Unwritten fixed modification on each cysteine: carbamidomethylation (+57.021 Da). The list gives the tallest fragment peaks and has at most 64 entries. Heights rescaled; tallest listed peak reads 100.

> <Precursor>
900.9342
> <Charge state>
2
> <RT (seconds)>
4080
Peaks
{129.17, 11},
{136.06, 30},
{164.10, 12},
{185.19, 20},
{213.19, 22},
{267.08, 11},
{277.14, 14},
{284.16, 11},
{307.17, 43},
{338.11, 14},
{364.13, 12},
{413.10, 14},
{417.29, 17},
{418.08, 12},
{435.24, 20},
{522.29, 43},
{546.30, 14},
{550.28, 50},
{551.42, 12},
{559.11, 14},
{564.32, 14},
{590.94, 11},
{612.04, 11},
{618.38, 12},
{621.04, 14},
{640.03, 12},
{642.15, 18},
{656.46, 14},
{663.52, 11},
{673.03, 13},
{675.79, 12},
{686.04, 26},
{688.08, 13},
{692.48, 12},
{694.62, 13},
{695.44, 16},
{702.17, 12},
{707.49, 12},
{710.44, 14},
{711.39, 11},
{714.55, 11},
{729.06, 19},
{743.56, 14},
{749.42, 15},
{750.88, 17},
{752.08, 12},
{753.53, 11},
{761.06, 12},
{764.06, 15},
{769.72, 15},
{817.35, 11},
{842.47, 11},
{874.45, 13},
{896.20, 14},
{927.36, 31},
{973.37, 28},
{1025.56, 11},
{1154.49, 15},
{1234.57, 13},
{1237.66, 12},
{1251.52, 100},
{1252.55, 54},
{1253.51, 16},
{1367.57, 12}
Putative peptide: VLAEHPNISFEEQCK (prob. 0.99)
PTMs: only the fixed ones
Calculated monoisotopic mass: 1799.8512 Da
Precursor error: +1.4 ppm
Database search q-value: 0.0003
Neutral mass: 1799.854 Da
Peak identities: {"129.17": "y1-H2O+", "185.19": "a2+", "213.19": "b2+", "284.16": "b3+", "307.17": "y2+", "413.10": "b4+", "417.29": "y3-H2O+", "435.24": "y3+", "522.29": "a5+", "550.28": "b5+", "551.42": "b5+ isotope", "564.32": "y4+", "874.45": "b8+", "927.36": "y7+", "1154.49": "y9+", "1234.57": "y10-NH3+", "1237.66": "b11+", "1251.52": "y10+", "1252.55": "y10+ isotope"}

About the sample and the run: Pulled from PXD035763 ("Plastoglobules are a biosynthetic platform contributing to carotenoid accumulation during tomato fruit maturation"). Sample from Solanum lycopersicum. Plastoglobules were isolated from chloroplasts of mature green tomato fruit and chromoplasts of ripe red fruit. Their proteomes were compared to test whether chromoplast plastoglobules act as a carotenoid biosynthesis platform. Two independent biological replicates were analysed per plastid type. Sample details: strain: Micro-Tom; material: fruit plastoglobules. Enzyme used for proteolysis: trypsin. The mass spectrometer used for acquisition was Orbitrap Exploris 480. Low-resolution MS/MS; allow 0.5 m/z on fragment masses.